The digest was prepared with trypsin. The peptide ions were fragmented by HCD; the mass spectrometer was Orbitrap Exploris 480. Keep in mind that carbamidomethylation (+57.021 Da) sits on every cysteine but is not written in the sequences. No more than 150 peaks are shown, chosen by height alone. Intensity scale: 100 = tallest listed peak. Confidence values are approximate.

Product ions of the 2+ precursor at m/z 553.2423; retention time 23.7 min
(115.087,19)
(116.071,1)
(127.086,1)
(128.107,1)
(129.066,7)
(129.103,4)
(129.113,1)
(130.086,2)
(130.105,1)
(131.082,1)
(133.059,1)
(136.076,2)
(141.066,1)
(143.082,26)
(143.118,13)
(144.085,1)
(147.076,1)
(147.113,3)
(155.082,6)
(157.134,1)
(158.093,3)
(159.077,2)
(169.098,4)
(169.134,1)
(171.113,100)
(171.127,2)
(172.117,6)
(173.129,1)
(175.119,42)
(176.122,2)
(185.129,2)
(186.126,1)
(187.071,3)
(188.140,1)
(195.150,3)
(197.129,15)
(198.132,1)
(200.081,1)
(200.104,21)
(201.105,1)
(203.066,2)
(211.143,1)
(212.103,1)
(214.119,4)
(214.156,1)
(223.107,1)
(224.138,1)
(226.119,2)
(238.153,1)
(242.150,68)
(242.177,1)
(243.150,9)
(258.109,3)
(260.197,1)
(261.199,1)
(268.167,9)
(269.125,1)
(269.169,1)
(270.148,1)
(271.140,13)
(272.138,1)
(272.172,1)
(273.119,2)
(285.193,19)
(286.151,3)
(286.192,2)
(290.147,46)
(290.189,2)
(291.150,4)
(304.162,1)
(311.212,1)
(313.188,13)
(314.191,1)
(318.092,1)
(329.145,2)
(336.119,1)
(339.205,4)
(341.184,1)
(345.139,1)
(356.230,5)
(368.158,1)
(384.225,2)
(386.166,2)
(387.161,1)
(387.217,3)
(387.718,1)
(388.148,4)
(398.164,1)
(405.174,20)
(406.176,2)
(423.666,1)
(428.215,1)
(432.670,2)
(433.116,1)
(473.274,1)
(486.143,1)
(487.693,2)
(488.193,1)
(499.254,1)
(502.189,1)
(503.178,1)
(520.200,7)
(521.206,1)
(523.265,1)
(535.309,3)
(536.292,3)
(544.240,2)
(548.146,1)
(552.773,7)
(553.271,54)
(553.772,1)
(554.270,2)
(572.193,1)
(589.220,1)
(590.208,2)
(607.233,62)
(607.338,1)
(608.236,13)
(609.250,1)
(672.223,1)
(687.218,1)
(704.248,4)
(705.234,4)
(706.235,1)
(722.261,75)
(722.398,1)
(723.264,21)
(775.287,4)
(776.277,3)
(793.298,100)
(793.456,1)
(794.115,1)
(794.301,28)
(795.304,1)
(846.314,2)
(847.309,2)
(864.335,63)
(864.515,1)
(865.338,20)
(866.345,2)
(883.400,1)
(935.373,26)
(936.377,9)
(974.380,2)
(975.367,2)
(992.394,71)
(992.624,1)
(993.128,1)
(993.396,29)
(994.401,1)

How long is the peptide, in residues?
11 amino acid residues.

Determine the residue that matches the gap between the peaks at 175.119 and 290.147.
Here the gap is 115.028, a match for aspartate (D) with its residue mass of 115.027.

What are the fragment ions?
m/z 115.087: int. AA-CO
m/z 129.066: int. GA
m/z 129.113: R immonium
m/z 143.082: int. AA
m/z 143.118: a2
m/z 144.085: int. AA 13C
m/z 158.093: y1-NH3
m/z 159.077: int. AD-CO
m/z 171.113: b2
m/z 172.117: b2 13C
m/z 175.119: y1
m/z 176.122: y1 13C
m/z 187.071: int. AD
m/z 200.104: int. GAA
m/z 201.105: int. GAA 13C
m/z 203.066: int. DS
m/z 214.119: int. AAA
m/z 214.156: a3
m/z 224.138: b3-H2O
m/z 242.150: b3
m/z 258.109: int. AAD
m/z 271.140: int. GAAA
m/z 272.138: y2-H2O
m/z 273.119: y2-NH3
m/z 285.193: a4
m/z 290.147: y2
m/z 291.150: y2 13C
m/z 313.188: b4
m/z 314.191: b4 13C
m/z 318.092: int. DSD
m/z 329.145: int. AAAD
m/z 345.139: int. AADS
m/z 356.230: a5
m/z 384.225: b5
m/z 387.161: y3-H2O
m/z 388.148: y3-NH3
m/z 405.174: y3
m/z 406.176: y3 13C
m/z 423.666: y8-H2O^2
m/z 432.670: y8^2
m/z 487.693: y10-H2O^2
m/z 488.193: y10-H2O^2 13C
m/z 499.254: b6
m/z 502.189: y4-H2O
m/z 503.178: y4-NH3
m/z 520.200: y4
m/z 521.206: y4 13C
m/z 544.240: precursor-H2O^2
m/z 589.220: y5-H2O
m/z 590.208: y5-NH3
m/z 607.233: y5
m/z 608.236: y5 13C
m/z 704.248: y6-H2O
m/z 705.234: y6-NH3
m/z 706.235: y6-NH3 13C
m/z 722.261: y6
m/z 723.264: y6 13C
m/z 775.287: y7-H2O
m/z 776.277: y7-NH3
m/z 793.298: y7
m/z 794.301: y7 13C
m/z 795.304: y7 13C2
m/z 864.335: y8
m/z 865.338: y8 13C
m/z 866.345: y8 13C2
m/z 935.373: y9
m/z 936.377: y9 13C
m/z 974.380: y10-H2O
m/z 975.367: y10-NH3
m/z 992.394: y10
m/z 993.396: y10 13C
m/z 994.401: y10 13C2

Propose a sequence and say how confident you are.
LGAAADSDN[Deamidated]DR, probability 99%

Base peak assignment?
The peak at m/z 171.113 belongs to b2, i.e. the first 2 residues (LG), charge 1+.

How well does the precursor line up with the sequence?
Theory gives m/z 553.2414; the error is then +1.5 ppm.

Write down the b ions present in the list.
b2, b3, b4, b5 and b6.